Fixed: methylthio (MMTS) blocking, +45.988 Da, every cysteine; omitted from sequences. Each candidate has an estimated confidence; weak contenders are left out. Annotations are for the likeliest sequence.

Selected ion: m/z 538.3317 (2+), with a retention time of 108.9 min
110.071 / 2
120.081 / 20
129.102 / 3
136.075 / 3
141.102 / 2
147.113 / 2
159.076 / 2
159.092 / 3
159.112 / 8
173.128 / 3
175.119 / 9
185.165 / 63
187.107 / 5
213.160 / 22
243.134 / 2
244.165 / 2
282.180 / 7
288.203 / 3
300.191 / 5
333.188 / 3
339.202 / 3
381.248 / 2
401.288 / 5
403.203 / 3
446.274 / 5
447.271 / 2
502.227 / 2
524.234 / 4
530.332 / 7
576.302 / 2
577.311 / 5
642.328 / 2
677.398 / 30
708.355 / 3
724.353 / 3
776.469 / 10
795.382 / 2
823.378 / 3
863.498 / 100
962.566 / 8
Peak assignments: 175.119 y1, 288.203 y2, 401.288 y3, 530.332 y4, 677.398 y5, 339.202 y5++, 776.469 y6, 863.498 y7, 962.566 y8, 213.160 b2, 300.191 b3, 282.180 b3-H2O, 381.248 b4-H2O, 185.165 a2, 159.112 int. VS-CO, 187.107 int. VS, 243.134 int. EL, 120.081 Imm-F
Best candidate: LVSVFELLR (prob. 99%)
PTMs: none
Intensity explained: 84%
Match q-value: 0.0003
Protein: Solute carrier family 2 member 9 (Slc2a9, A0A8I6AVN8)
Residues: 289-297
Species: Rattus norvegicus

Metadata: Material from Rattus norvegicus was analysed. Experimental condition: strain: BXH6 recombinant inbred; material: liver; genotype: Tuft1 nonsense mutant. Digest: trypsin. Fragmentation: HCD; instrument: Orbitrap Exploris 480.